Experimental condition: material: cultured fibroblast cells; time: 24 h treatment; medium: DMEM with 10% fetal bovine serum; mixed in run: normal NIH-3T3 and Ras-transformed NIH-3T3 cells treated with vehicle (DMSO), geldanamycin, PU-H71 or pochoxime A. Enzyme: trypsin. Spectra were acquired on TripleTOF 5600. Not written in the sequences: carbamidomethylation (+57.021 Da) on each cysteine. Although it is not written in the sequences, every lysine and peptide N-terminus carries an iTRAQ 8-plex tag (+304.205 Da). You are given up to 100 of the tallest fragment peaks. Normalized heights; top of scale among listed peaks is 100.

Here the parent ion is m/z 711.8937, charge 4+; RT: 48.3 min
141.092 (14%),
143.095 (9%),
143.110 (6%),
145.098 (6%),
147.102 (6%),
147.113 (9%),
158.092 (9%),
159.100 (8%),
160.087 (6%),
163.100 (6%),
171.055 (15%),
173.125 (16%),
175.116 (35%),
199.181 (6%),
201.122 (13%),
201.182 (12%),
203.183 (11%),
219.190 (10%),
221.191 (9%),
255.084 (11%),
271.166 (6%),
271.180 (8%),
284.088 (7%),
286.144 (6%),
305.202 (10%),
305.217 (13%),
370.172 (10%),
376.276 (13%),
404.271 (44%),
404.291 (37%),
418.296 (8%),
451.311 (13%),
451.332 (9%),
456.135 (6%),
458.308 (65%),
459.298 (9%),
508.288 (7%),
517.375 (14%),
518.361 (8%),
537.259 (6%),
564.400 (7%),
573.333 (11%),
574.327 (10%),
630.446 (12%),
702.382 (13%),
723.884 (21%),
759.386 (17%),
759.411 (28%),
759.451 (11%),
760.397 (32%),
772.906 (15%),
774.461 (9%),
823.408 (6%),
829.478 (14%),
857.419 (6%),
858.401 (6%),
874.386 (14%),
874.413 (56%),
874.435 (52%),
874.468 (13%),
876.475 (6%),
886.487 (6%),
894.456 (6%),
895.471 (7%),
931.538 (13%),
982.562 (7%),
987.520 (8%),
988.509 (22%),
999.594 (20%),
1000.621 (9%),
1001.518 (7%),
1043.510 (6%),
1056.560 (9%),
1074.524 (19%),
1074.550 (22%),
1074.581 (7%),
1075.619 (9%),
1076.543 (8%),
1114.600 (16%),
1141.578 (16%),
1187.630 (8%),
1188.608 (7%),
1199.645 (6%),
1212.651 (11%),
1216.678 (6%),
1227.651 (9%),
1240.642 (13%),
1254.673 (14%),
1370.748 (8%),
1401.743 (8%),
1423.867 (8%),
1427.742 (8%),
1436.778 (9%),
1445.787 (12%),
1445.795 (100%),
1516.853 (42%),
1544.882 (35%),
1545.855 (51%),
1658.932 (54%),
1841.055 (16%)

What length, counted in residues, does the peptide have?
Number of residues: 24.

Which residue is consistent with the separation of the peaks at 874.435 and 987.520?
Gap of 113.085 observed, consistent with residue mass 113.084 for leucine or isoleucine (L/I).

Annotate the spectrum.
158.092 = y1-NH3+; 175.116 = y1+; 271.180 = y2-NH3+; 458.308 = y4+; 517.375 = b2+; 573.333 = y5+; 630.446 = b3+; 702.382 = y6+; 759.411 = y7+; 829.478 = b13++; 874.435 = y8+; 931.538 = b6+; 987.520 = y9+; 1074.550 = y10+; 1187.630 = y11+; 1199.645 = b8-NH3+; 1212.651 = y23-NH3++; 1216.678 = b8+; 1370.748 = b10-H2O+; 1445.787 = b11+; 1544.882 = b12+; 1841.055 = b15-NH3+

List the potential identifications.
1. VILGEDREATGVLLSIDGEDGIIR - almost certain, 99%

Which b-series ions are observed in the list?
b2, b3, b6, b8, b11, b12 and b13.

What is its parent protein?
Transcription elongation factor SPT5 (Supt5h, O55201), residues 1037 to 1060.

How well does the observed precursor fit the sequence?
The m/z calculates to 711.8960, so the error is -3.2 ppm.